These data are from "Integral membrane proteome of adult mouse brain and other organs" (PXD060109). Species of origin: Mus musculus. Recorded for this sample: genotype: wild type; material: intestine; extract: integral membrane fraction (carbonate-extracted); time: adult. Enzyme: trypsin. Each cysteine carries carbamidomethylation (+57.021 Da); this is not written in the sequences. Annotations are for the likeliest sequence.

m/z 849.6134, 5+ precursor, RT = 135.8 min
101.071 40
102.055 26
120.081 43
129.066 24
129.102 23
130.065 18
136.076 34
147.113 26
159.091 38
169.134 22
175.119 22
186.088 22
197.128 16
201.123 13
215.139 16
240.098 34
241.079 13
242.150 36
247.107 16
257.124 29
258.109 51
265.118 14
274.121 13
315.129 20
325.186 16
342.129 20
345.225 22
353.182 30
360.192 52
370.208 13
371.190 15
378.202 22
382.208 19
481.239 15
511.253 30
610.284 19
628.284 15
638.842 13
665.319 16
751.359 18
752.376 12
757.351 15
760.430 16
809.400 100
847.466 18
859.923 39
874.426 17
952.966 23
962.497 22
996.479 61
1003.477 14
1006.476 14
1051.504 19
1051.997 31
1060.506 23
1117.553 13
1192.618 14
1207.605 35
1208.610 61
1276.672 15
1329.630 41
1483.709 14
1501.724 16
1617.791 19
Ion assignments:
147.113	y_1 +K
760.430	y_6
847.466	y_7 +S
962.497	y_8 +D
1276.672	y_10 +WK
638.842	y_10^2
1617.791	y_13 +PED
809.400	y_13^2
859.923	y_14^2 +T
952.966	y_15^2 +W
996.479	y_16^2 +S
1060.506	y_17^2 +Q
1329.630	y_33^3
258.109	b_2 +EQ
371.190	b_3 +L
628.284	b_5 +QE
874.426	b_7 +FV
1501.724	b_12
751.359	b_12^2
1006.476	b_17^2
129.102	y_1-18
1051.504	y_17-18^2
1051.997	y_17-17^2
240.098	b_2-18
241.079	b_2-17
353.182	b_3-18
481.239	b_4-18
610.284	b_5-18
757.351	b_6-18
1483.709	b_12-18
102.055	a_1
169.134	internal PV-28
186.088	internal GQ
197.128	internal PV
242.150	internal QL
274.121	internal SW
315.129	internal GQE
325.186	internal QPV
342.129	internal PED
370.208	internal QLQ
382.208	internal QPVG
511.253	internal PVGQE
101.071	imm. Q
120.081	imm. F
159.091	imm. W
Rank 1: EQLQEFVQSHFQPVGQELQSWTPEDWKDSPQFLQK - good
PTMs: none
Formula: C193H279N49O60
Theoretical neutral mass: 4243.0287 Da
Bonds covered: 16 of 34
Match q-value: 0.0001
Source protein: Trehalase (Treh, Q9JLT2)
Location: 81-115
Order taken from the database: E1-Q2, Q4-E5, F6-V7, Q8-Q12, P13-E17, P23-D25, W26-K27, P30-Q34